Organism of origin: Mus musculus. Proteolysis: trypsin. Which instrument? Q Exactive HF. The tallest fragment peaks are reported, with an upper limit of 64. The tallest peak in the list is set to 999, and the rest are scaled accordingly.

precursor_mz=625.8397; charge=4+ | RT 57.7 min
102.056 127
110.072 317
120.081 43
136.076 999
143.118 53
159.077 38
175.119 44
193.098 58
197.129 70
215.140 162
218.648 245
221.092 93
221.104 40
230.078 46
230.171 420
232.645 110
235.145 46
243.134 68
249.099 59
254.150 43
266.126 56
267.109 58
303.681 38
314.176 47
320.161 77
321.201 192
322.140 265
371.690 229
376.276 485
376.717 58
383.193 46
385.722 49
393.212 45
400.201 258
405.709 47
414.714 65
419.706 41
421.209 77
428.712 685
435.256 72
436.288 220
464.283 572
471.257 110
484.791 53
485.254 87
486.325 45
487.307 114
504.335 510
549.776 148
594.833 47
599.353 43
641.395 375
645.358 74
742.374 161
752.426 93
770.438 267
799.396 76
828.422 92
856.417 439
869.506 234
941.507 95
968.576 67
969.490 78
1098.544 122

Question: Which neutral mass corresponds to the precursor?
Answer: 2499.330 Da [(m/z − 1.00728) × 4].

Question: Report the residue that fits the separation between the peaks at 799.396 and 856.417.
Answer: The observed gap, 57.021, agrees with the residue mass of glycine (G), 57.021.

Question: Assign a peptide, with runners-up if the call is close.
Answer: [TMT6plex]-PHYDGGLEITGYVVEHQK[TMT6plex]
Conf.: confident, 99%

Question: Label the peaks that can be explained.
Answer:
| m/z | ion |
|---|---|
| 102.056 | imm(E) |
| 110.072 | imm(H) |
| 136.076 | imm(Y) |
| 159.077 | int TG |
| 193.098 | int GY-CO |
| 197.129 | int IT-H2O |
| 215.140 | int IT |
| 221.092 | int GY |
| 230.078 | int DGG |
| 230.171 | whole tag |
| 232.645 | b2 2+ |
| 243.134 | int LE |
| 249.099 | int EH-H2O |
| 266.126 | int HQ |
| 267.109 | int EH |
| 314.176 | b3 2+ |
| 320.161 | int GYV |
| 321.201 | y3 2+ |
| 322.140 | int TGY |
| 371.690 | b4 2+ |
| 376.276 | y1 |
| 376.717 | y4-H2O 2+ |
| 385.722 | y4 2+ |
| 400.201 | b5 2+ |
| 419.706 | b6-H2O 2+ |
| 421.209 | int TGYV |
| 428.712 | b6 2+ |
| 435.256 | y5 2+ |
| 436.288 | a2 |
| 464.283 | b2 |
| 484.791 | y6 2+ |
| 485.254 | b7 2+ |
| 486.325 | y2-H2O |
| 487.307 | y2-NH3 |
| 504.335 | y2 |
| 549.776 | b8 2+ |
| 594.833 | y8 2+ |
| 599.353 | a3 |
| 641.395 | y3 |
| 645.358 | y9 2+ |
| 742.374 | b4 |
| 752.426 | y4-H2O |
| 770.438 | y4 |
| 799.396 | b5 |
| 828.422 | a6 |
| 856.417 | b6 |
| 869.506 | y5 |
| 968.576 | y6 |
| 1098.544 | b8 |

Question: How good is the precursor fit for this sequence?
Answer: Calc. m/z 625.8364, error +5.3 ppm.

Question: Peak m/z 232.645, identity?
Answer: Peak at m/z 232.645, assigned b2 2+: the first 2 residues (PH), charge 2+.